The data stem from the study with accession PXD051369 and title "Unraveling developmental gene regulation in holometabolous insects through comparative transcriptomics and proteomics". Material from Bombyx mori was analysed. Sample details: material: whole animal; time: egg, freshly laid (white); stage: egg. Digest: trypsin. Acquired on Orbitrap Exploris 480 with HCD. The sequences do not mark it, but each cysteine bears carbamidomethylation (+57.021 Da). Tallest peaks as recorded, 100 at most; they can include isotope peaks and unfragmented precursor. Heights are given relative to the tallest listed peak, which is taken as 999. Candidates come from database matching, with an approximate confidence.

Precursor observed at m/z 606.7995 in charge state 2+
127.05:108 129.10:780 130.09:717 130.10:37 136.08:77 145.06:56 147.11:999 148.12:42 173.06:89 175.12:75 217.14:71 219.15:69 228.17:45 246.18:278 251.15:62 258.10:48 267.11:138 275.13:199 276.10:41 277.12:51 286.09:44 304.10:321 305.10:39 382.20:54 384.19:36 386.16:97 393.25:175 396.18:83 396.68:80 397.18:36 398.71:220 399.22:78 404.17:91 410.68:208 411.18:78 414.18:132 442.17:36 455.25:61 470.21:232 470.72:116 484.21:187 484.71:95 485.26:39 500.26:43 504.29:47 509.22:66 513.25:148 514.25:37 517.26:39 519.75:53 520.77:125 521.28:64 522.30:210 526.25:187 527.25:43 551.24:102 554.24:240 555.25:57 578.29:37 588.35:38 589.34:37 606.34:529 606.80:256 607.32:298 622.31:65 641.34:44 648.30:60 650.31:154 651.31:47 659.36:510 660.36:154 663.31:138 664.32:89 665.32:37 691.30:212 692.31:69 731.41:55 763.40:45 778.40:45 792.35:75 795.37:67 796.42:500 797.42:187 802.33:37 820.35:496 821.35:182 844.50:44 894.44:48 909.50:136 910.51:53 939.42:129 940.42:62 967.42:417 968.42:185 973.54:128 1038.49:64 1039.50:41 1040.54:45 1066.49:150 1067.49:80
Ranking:
- GDMLHHEFVK (confidence 0.99)
Mods: none; Elemental formula: C54H81N15O15S; Theoretical neutral mass: 1211.5757 Da; Precursor error: +7.2 ppm; Cleavage: one end was not made by the enzyme; Order taken from the database: none
Assigned peaks:
* 147.11 = y1
* 129.10 = y1-H2O
* 130.09 = y1-NH3
* 659.36 = y5
* 796.42 = y6
* 820.35 = b7
* 967.42 = b8
* 304.10 = b3
* 246.18 = y2
* 606.80 = precursor++
* 554.24 = b5
* 398.71 = y6++
* 691.30 = b6
* 522.30 = y4
* 410.68 = b7++
* 275.13 = int. HH
* 526.25 = a5
* 797.42 = y6 13C
* 484.21 = b8++
* 968.42 = b8 13C
* 821.35 = b7 13C
* 393.25 = y3
* 660.36 = y5 13C
* 1066.49 = b9
* 513.25 = int. HEFV
* 267.11 = int. HE
* 663.31 = a6
* 909.50 = y7
* 414.18 = int. HEF
* 939.42 = a8
* 520.77 = y8++
* 386.16 = int. HHE-H2O
* 484.71 = b8++ 13C
* 404.17 = int. HHE
* 173.06 = b2
* 1067.49 = b9 13C
* 399.22 = y6++ 13C
* 411.18 = b7++ 13C
* 792.35 = a7
* 692.31 = b6 13C
* 1038.49 = a9
* 521.28 = y8++ 13C
* 251.15 = int. LH
* 940.42 = a8 13C
* 455.25 = y7++
* 555.25 = b5 13C
* 145.06 = a2
* 382.20 = int. MLH
* 277.12 = int. EF
* 504.29 = y4-H2O
* 228.17 = y2-H2O
* 1040.54 = y8
* 778.40 = y6-H2O
* 286.09 = b3-H2O
* 641.34 = y5-H2O
* 527.25 = a5 13C
* 148.12 = y1 13C
* 1039.50 = a9 13C
* 305.10 = b3 13C
* 517.26 = int. LHHE
* 802.33 = b7-H2O
* 130.10 = y1-H2O 13C
* 514.25 = int. HEFV 13C
* 578.29 = y9++